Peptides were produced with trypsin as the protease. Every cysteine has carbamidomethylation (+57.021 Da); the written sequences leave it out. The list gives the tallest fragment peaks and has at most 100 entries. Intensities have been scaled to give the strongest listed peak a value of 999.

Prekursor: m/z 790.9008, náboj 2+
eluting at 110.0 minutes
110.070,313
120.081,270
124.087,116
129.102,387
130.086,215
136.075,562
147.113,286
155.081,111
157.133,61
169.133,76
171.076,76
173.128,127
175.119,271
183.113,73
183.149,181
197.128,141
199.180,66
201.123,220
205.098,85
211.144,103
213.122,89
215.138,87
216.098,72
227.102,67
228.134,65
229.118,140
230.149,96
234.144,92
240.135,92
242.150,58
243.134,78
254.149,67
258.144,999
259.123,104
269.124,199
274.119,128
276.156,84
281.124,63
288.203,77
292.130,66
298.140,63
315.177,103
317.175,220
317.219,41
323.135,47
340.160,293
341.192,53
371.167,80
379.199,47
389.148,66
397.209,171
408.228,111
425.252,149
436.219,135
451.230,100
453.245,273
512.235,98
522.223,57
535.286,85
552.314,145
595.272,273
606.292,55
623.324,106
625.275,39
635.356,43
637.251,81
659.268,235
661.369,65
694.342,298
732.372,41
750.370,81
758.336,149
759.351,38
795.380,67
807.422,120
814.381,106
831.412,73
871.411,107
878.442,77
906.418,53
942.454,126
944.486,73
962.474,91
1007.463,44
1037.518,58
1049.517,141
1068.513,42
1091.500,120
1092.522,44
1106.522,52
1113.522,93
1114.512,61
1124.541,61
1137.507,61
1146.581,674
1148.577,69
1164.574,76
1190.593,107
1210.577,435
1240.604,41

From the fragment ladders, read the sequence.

With a charge of 2+, the precursor at m/z 790.9008 amounts to 1579.787 Da as a neutral molecule.

Stepping through the y ions from the C-terminus, beginning from water plus a proton (19.018):
y1 147.113: +128.095 = K
y2 234.144: +87.031 = S
y3 397.209: +163.065 = Y
y4 512.235: +115.026 = D
y5 659.268: +147.033 = M(+15.99)
y6 758.336: +99.068 = V
y7 871.411: +113.075 = L/I
y8 942.454: +71.043 = A
y10 1113.522: +171.068 = a gap (could be G + N, in either order)
y11 1210.577: +97.055 = P
Whole peptide (MH+) minus the last y ion: 370.22 = an unresolved gap

From these steps alone: [370.22 Da]P[171.068 Da]ALVM(+15.99)DYSK. L stands for leucine or isoleucine, which have the same mass.

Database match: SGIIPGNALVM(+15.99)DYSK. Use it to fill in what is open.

SGII accounts for the 370.22 gap (calc. 370.222).
GN accounts for the 171.068 gap (calc. 171.064).
The whole peptide comes to 1579.792 Da, against 1579.787 measured.

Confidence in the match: confident
Fragment assignments: y1-H2O (129.102) | y1-NH3 (130.086) | immonium Y (136.075) | y1 (147.113) | a3 (230.149) | y2 (234.144) | b3-H2O (240.135) | b3 (258.144) | int. PGN (269.124) | int. PGNA (340.160) | y3-H2O (379.199) | y3 (397.209) | y7 2+ (436.219) | int. PGNAL (453.245) | y4 (512.235) | int. PGNALV (552.314) | y5-CH4SO (595.272) | y5 (659.268) | y6-CH4SO (694.342) | y6 (758.336) | y7-CH4SO (807.422) | y7 (871.411) | y8 (942.454) | y10-CH4SO (1049.517) | y10 (1113.522) | y11-CH4SO (1146.581) | y11 (1210.577)